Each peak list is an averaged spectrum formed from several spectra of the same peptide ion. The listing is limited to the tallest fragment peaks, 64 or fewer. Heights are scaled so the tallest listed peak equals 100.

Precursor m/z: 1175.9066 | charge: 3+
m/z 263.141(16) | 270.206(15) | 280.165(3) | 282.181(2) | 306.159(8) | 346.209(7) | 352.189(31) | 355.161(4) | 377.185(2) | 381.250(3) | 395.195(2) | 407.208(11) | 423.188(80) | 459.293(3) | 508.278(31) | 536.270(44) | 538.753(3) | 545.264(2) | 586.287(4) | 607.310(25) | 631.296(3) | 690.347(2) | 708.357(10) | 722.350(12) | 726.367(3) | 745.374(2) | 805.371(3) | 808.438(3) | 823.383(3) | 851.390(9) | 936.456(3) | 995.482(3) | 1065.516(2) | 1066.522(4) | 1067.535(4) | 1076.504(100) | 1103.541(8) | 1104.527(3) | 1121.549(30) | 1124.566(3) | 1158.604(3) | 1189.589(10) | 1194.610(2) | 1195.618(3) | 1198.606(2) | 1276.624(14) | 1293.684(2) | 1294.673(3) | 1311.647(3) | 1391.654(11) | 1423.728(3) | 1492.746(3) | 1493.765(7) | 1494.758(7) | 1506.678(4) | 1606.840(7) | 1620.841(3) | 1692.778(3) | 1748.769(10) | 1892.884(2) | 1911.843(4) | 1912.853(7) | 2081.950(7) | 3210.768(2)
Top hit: Q[Gln->pyro-Glu]PVDIATDLNAPILGLYGGQDN[Deamidated]SIPQESVETMR, 0.99
Calculated mass: 3524.6981 Da; Matched intensity: 74%; Protein match: Putative carboxymethylenebutenolidase (ysgA, P56262); Species: Escherichia coli
Ions assigned:
280.165,a3+
282.181,API internal
306.159,y2+
355.161,PQE internal
381.250,PILG internal
395.195,a4+
407.208,y3+
423.188,b4+
508.278,a5+
536.270,b5+
538.753,y9++
586.287,y10-H2O++
607.310,b6+
690.347,b7-H2O+
708.357,b7+
722.350,y6+
805.371,b8-H2O+
823.383,b8+
851.390,y7+
1076.504,y9+
1103.541,b11-H2O+
1104.527,b11-NH3+
1121.549,b11+
1189.589,y10+
1276.624,y11+
1391.654,y12+
1506.678,y13+
1748.769,y16+
1911.843,y17+
1912.853,y17+ isotope
2081.950,y19+

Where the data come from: Biological source: Escherichia coli. Precursors were fragmented using HCD.